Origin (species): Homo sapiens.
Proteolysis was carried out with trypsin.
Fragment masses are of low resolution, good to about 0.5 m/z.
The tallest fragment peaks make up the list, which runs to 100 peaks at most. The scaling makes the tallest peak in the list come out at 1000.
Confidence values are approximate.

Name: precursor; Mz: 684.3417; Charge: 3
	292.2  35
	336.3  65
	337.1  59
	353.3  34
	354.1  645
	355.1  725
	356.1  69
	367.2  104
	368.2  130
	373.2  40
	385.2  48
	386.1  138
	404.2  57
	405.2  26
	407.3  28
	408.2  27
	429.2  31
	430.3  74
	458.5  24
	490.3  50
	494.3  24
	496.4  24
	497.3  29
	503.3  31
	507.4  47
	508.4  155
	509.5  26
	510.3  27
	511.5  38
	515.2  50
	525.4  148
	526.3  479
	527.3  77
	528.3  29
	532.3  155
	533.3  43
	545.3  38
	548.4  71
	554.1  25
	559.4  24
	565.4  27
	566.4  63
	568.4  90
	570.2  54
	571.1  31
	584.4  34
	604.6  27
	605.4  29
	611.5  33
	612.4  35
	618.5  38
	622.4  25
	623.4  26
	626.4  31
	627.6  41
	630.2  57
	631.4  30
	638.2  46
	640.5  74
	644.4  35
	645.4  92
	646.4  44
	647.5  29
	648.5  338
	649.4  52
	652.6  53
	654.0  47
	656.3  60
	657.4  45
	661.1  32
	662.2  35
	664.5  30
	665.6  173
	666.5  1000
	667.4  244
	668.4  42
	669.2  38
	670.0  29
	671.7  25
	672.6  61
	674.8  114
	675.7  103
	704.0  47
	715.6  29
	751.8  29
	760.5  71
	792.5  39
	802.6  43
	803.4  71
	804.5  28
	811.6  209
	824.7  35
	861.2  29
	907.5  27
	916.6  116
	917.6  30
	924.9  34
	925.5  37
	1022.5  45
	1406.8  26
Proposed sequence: TTQVPQ(+0.98)FILDDFIQNDR
Posterior probability: 90%
Mods: deamidation on Q6
Molecular formula: C91H139N23O31
Error: +1.2 ppm
Bonds covered: 10 of 16
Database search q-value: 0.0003
Protein match: ATP-dependent RNA helicase A (DHX9, Q08211)
Residues: 418-434
Species: Homo sapiens
Precursor neutral mass: 2050.003 Da
Residues the ladder does not order: T1-V4, P5-Q6, N15-R17
Explained peaks: y3 +NDR 404.2 | y4 +Q 532.3 | y5 +I 645.4 | y6 +F 792.5 | y7 +D 907.5 | y8 +D 1022.5 | y9 2+ +L 568.4 | y13 2+ 811.6 | b4 430.3 | b6 +PQ(+0.98) 656.3 | b7 +F 803.4 | b8 +I 916.6 | y3-H2O 386.1 | b5-NH3 510.3 | y4 isotope 533.3 | y5 isotope 646.4 | b7 isotope 804.5 | b8 isotope 917.6